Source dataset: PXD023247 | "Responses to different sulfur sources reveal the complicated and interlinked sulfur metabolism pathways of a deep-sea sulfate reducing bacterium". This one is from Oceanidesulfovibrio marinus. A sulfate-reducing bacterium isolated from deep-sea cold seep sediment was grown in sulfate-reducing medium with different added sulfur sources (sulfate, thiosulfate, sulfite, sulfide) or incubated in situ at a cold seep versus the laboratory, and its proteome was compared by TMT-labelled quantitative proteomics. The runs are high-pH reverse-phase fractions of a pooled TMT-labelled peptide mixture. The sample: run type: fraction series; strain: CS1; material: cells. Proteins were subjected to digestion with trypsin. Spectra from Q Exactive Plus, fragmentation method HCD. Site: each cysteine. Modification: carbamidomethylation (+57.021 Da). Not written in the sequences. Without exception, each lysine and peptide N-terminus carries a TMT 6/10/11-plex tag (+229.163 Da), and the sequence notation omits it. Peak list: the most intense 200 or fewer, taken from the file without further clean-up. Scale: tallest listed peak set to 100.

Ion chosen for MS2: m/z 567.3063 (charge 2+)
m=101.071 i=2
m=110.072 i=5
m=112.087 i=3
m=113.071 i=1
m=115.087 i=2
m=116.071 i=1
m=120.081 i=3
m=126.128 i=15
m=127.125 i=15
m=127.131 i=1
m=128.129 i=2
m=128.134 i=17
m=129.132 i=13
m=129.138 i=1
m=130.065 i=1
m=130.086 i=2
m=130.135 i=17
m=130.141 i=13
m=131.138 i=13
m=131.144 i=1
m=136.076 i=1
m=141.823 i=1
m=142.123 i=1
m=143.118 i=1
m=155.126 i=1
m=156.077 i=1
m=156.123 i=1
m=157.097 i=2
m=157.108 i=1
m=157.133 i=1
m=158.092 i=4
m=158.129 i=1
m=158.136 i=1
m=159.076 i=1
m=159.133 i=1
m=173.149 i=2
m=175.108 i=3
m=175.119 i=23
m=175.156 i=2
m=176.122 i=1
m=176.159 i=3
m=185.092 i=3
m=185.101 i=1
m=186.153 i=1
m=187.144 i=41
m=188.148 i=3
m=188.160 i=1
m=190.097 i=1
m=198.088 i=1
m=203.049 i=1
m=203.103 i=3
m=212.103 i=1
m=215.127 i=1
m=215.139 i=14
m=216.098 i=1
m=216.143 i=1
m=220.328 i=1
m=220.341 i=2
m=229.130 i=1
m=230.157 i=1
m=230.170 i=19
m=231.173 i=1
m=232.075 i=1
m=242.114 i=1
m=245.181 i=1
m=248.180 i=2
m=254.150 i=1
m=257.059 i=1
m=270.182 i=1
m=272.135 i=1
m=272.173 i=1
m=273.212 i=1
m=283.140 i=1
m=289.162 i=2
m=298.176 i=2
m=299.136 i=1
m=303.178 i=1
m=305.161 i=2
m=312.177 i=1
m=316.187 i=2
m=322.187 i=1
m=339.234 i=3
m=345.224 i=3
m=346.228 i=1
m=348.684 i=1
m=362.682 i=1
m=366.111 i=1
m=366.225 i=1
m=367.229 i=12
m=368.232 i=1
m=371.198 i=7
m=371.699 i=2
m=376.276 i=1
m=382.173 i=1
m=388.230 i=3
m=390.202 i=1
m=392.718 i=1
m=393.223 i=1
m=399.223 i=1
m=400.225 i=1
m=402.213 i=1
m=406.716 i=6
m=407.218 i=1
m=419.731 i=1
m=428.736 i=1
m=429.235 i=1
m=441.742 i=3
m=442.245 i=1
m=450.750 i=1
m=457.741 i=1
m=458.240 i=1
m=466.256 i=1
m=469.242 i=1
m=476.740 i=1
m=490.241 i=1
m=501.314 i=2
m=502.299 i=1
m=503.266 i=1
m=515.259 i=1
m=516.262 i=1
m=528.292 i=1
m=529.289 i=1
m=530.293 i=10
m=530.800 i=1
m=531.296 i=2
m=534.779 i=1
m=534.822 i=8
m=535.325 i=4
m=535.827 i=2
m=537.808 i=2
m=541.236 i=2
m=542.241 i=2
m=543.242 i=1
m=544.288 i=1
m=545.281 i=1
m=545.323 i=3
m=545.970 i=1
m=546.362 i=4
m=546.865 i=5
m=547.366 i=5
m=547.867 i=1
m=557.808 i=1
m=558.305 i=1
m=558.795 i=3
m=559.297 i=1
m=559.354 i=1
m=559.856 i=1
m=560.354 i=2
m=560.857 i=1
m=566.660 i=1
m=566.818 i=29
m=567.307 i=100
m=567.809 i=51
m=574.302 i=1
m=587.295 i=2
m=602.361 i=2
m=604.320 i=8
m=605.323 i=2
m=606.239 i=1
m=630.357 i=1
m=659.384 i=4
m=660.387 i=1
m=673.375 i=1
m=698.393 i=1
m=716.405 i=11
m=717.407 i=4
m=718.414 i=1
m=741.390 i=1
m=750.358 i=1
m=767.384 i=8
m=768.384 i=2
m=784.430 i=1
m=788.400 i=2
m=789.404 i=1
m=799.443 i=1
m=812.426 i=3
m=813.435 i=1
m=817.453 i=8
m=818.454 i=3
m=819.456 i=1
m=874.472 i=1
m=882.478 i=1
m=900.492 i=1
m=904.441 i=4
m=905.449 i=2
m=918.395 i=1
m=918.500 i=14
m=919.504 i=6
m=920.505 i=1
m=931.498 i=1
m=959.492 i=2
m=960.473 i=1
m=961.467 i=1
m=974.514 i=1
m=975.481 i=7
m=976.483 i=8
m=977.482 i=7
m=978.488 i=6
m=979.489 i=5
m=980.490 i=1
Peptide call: HYPNAFR, 90%
Precursor mass error: -0.0 ppm
Intensity explained: 54%
Bonds covered: 5 of 6
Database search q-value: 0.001
Peak assignments: immonium H at 110.072, immonium R-NH3 at 112.087, immonium F at 120.081, reporter ion at 126.128, reporter ion at 127.125, reporter ion at 127.131, reporter ion at 128.129, reporter ion at 128.134, reporter ion at 129.132, reporter ion at 129.138, reporter ion at 130.135, reporter ion at 130.141, reporter ion at 131.138, reporter ion at 131.144, immonium Y at 136.076, y1-H2O at 157.108, y1-NH3 at 158.092, y1 at 175.119, y1 iso1 at 176.122, whole tag at 230.170, whole tag iso1 at 231.173, int PNA at 283.140, y2-NH3 at 305.161, y2 at 322.187, a1 at 339.234, b4-NH3++ at 362.682, b1 at 367.229, b1 iso1 at 368.232, b4++ at 371.198, b4++ iso1 at 371.699, y3 at 393.223, b5++ at 406.716, b5++ iso1 at 407.218, y4-NH3 at 490.241, a2 at 502.299, b2 at 530.293, b2 iso1 at 531.296, parent-H2O++ at 558.305, parent-NH3++ at 558.795, parent-NH3++ iso1 at 559.297, parent++ at 567.307, parent++ iso1 at 567.809, y5-NH3 at 587.295, y5 at 604.320, y5 iso1 at 605.323, b4 at 741.390, y6-NH3 at 750.358, y6 at 767.384, y6 iso1 at 768.384, a5 at 784.430, b5 at 812.426, b5 iso1 at 813.435, a6 at 931.498, b6 at 959.492